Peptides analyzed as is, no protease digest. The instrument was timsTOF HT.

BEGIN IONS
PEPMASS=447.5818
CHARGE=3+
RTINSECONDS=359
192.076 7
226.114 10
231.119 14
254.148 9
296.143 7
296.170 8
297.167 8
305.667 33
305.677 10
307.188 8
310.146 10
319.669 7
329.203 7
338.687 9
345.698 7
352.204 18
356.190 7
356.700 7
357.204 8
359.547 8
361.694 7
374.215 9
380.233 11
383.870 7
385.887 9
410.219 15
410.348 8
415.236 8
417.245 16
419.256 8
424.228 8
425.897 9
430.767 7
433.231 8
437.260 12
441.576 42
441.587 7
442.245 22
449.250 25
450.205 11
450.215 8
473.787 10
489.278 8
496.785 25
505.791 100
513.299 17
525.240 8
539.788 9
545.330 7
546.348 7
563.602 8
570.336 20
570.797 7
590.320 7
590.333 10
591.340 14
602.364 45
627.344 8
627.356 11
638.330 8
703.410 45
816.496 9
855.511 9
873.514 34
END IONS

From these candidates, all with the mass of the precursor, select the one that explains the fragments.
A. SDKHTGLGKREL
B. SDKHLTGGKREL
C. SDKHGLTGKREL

SDKHGLTGKREL, candidate C.

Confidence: almost certain
Explained peaks: b6 2+ (319.67), y6 2+ (352.20), y3 (417.25), y8 2+ (437.26), parent-H2O 3+ (441.58), b4-H2O (450.21), y9-H2O 2+ (496.79), y9 2+ (505.79), b5 (525.24), y4 (545.33), y5 (602.36), y11 2+ (627.36), b6 (638.33), y6 (703.41), y7 (816.50), y8-H2O (855.51), y8 (873.51)